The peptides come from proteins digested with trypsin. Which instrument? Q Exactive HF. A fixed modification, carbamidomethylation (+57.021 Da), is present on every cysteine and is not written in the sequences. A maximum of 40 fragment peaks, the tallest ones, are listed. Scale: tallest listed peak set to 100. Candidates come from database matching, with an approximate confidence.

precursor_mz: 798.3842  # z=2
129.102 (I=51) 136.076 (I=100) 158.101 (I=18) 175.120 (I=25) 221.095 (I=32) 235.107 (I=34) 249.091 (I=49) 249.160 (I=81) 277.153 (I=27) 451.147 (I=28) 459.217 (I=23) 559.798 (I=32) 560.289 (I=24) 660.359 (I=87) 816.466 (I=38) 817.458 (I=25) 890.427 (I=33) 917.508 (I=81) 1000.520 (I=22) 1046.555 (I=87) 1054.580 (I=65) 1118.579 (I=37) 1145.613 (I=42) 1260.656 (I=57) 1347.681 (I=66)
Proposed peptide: M(ox)TSDVETNIVSVER
Estimated confidence: very strong
Modifications: oxidation on M1; Elemental formula: C64H110N18O27S; Calculated mass: 1594.7509 Da; Error: +1.9 ppm; Share of listed intensity explained: 43%; Bonds covered: 7 of 13; Precursor neutral mass: 1594.754 Da; Order taken from the database: M1-T2, N8-E13
Assignments:
175.120 y1
816.466 y7
917.508 y8
1046.555 y9
1145.613 y10
1260.656 y11
1347.681 y12
249.091 b2
451.147 b4
221.095 a2